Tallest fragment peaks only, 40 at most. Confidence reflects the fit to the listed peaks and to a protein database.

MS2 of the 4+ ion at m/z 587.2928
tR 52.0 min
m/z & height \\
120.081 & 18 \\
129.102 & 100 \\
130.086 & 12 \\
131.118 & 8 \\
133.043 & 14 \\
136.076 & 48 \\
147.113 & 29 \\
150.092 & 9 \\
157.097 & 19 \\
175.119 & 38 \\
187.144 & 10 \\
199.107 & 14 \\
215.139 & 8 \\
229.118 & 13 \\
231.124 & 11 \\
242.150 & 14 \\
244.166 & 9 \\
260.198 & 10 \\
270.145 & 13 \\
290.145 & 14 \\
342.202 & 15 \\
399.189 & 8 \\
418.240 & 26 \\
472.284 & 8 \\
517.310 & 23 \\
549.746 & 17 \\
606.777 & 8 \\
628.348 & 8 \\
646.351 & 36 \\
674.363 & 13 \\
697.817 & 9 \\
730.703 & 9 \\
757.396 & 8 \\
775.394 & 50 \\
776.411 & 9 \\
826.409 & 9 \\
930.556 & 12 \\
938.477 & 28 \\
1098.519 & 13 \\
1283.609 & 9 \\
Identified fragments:
m/z 175.12: y(1) +R
m/z 290.15: y(2) +D
m/z 418.24: y(3) +K
m/z 517.31: y(4) +V
m/z 646.35: y(5) +E
m/z 775.39: y(6) +E
m/z 549.75: y(8)^2 +C[Carbamidomethyl]Y
m/z 157.10: b(1) +[Carbamyl]-L
m/z 129.10: a(1)
m/z 229.12: internal EV
m/z 242.15: internal LQ
m/z 133.04: immonium C(cam)
m/z 136.08: immonium Y
Peptide call: [Carbamyl]-LTGIKHELQANC[Carbamidomethyl]YEEVKDR (confidence 0.99)
Modifications: carbamylation on the N-terminus and carbamidomethylation on C12
Theoretical neutral mass: 2345.1434 Da
Intensity explained: 56%
From protein: Cofilin-1 (CFL1, P23528)
Observed mass: 2345.142 Da
Order not shown by the fragments: T2-N11, C12-Y13

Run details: The specimen is from Homo sapiens. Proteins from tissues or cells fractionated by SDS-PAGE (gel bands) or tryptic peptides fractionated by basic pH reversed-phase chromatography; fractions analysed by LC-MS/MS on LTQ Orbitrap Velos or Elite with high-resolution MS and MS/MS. Sample conditions: clinical group: histologically normal; time: fetal; material: gut; extract: basic reversed-phase peptide fractionation; method: basic reversed-phase fractionation, LTQ Orbitrap Elite; fraction: 06. Proteins were digested with trypsin. Fragment ions were generated by HCD.